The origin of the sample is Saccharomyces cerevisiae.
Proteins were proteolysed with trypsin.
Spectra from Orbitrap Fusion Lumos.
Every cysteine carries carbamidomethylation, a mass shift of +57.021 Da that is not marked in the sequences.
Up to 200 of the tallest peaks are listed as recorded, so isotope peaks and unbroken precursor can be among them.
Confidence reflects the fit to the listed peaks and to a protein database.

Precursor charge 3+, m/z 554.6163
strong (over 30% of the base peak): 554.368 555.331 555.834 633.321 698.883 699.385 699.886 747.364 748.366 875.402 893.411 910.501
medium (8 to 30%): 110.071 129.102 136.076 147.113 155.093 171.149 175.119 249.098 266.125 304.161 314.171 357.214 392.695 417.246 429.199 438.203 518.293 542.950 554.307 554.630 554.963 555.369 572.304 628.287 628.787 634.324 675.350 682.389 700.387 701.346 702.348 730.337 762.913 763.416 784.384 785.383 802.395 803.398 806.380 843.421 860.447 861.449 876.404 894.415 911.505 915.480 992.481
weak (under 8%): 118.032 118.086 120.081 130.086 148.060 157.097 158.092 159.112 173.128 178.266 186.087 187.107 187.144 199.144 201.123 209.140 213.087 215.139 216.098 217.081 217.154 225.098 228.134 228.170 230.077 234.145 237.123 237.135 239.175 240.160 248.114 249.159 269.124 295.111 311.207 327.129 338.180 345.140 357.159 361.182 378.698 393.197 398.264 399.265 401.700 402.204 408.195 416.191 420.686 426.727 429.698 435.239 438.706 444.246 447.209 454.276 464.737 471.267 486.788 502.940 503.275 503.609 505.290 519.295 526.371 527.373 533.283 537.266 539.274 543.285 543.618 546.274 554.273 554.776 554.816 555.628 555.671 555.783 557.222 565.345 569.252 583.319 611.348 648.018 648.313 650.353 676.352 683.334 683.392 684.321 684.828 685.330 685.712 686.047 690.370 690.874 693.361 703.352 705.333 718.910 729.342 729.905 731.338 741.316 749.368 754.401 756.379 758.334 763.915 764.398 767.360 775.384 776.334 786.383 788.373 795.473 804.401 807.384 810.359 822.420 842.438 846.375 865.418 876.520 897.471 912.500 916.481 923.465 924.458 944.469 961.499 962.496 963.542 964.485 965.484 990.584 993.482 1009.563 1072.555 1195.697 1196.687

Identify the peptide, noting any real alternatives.
KVESQETLNDTIER
Confidence: 99%

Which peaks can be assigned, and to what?
747.364 y6; 748.366 y6 isotope; 633.321 y5; 802.395 b7; 518.293 y4; 701.346 b6; 784.384 b7-H2O; 730.337 y6-NH3; 175.119 y1; 860.447 y7; 785.383 b7-H2O isotope; 417.246 y3; 803.398 b7 isotope; 304.161 y2; 572.304 b5; 702.348 b6 isotope; 915.480 b8; 392.695 b7-H2O 2+; 843.421 y7-NH3; 634.324 y5 isotope; 861.449 y7 isotope; 357.214 b3; 961.499 y8; 731.338 y6-NH3 isotope; 749.368 y6 2nd isotope; 519.295 y4 isotope; 393.197 b7-H2O 2+ isotope; 401.700 b7 2+; 962.496 y8 isotope; 158.092 y1-NH3; 897.471 b8-H2O; 944.469 y8-NH3; 804.401 b7 2nd isotope; 916.481 b8 isotope; 684.321 b6-NH3; 842.438 y7-H2O; 345.140 int ESQ; 703.352 b6 2nd isotope; 228.170 b2; 327.129 int ESQ-H2O; 402.204 b7 2+ isotope; 683.334 b6-H2O; 786.383 b7-H2O 2nd isotope; 444.246 b4

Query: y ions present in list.
y1, y2, y3, y4, y5, y6, y7 and y8.

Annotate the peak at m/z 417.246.
That peak, m/z 417.246, is y3: the last 3 residues (IER), charge 1+.

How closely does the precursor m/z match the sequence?
The calculated m/z is 554.6162, so the error is +0.2 ppm.

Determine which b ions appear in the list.
b2, b3, b4, b5, b6, b7 and b8.